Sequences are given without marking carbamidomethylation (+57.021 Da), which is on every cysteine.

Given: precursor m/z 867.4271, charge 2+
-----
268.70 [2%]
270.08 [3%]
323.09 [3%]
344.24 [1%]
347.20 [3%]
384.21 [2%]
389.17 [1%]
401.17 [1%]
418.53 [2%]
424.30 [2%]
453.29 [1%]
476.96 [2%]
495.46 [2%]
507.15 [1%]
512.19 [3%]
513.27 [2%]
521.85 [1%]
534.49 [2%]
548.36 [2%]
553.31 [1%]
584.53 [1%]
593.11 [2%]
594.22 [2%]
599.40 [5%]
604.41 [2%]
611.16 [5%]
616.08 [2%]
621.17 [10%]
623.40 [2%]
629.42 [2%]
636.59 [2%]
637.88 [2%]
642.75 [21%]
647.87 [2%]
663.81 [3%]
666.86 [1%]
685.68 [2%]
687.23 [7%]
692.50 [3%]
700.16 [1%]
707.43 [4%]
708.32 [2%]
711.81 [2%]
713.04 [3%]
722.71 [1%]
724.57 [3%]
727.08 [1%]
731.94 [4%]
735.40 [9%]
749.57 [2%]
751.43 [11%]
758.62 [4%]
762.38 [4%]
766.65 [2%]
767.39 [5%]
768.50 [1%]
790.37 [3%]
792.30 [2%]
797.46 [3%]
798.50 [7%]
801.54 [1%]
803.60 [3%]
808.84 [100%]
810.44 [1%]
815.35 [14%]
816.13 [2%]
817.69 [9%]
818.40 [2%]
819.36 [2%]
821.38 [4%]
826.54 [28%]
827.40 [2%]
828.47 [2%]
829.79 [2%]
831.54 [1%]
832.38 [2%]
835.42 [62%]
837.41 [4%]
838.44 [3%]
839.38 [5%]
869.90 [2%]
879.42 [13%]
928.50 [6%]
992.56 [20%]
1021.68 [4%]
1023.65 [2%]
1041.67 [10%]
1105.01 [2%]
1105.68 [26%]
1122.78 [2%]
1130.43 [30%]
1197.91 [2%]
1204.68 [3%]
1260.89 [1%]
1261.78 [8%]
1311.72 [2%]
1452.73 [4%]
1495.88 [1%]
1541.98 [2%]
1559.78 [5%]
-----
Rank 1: EAASNGVLIQM[Oxidation]EKGDR
How sure: high, 99%
Alternatives: none in contention
Modifications: oxidation on M11; Formula: C70H120N22O27S; Calculated mass: 1732.8414 Da; Precursor error: -1.0 ppm; Matched intensity: 24%; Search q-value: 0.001; Observed mass: 1732.840 Da
Annotation:
y3: 347.20
b6-H2O: 512.19
y5: 604.41
b8-H2O: 724.57
y13++: 731.94
y6: 751.43
y14++: 767.39
b9-H2O: 837.41
y7: 879.42
y8: 992.56
y9: 1105.68
b11: 1130.43
y10: 1204.68
y11: 1261.78
b15: 1559.78

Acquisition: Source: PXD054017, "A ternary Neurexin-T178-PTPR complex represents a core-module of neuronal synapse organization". The study's record names Mus musculus and Rattus norvegicus. Enzyme used for proteolysis: trypsin. Note that fragmentation was by CID. Fragments were measured at unit resolution, so match them within 0.5 m/z.